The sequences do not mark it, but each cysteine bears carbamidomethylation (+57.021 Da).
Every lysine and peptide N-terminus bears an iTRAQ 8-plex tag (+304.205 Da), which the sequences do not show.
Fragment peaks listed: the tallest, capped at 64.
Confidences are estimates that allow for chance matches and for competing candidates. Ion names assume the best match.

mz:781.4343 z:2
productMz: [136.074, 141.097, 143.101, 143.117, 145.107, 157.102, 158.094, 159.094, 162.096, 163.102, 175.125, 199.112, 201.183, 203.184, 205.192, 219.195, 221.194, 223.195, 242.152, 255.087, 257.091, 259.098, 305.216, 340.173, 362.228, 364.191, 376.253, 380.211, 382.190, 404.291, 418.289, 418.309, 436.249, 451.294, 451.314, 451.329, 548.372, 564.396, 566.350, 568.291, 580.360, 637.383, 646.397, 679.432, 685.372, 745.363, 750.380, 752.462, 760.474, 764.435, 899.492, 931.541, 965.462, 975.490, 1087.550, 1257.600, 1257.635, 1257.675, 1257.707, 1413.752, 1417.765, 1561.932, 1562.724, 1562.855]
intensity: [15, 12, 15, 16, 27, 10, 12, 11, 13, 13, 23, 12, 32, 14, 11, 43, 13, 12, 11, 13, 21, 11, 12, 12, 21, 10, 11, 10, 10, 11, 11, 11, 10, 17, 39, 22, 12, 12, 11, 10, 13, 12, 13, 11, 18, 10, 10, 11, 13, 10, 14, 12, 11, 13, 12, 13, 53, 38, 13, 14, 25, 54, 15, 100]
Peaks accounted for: Imm-Y at 136.074 | y1-NH3 at 158.094 | b1 at 362.228 | y5 at 685.372 | b5 at 764.435 | y7 at 899.492 | y9 at 1087.550
Candidate: GLGMTLSYLFR, 90%
Calculated mass: 1560.8641 Da | Matched intensity: 9% | Bonds covered: 5 of 10 | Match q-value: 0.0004 | From protein: NADH dehydrogenase [ubiquinone] iron-sulfur protein 8, mitochondrial (NDUFS8, A0ABI8AIX6) | Position in protein: 88-98 | Organism: Felis catus | Precursor neutral mass: 1560.854 Da

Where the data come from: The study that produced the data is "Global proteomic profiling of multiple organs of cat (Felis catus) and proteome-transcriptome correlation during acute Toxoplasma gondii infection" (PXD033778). The sample was obtained from Felis catus. Tissue lysed in urea/thiourea, trypsin digestion, 8-plex iTRAQ labelling, SCX into 20 fractions, nanoLC on C18, TripleTOF 5600 data-dependent acquisition. Sample conditions: time: 7 days post-infection. Digest: trypsin. Mass spectrometer used: TripleTOF 5600.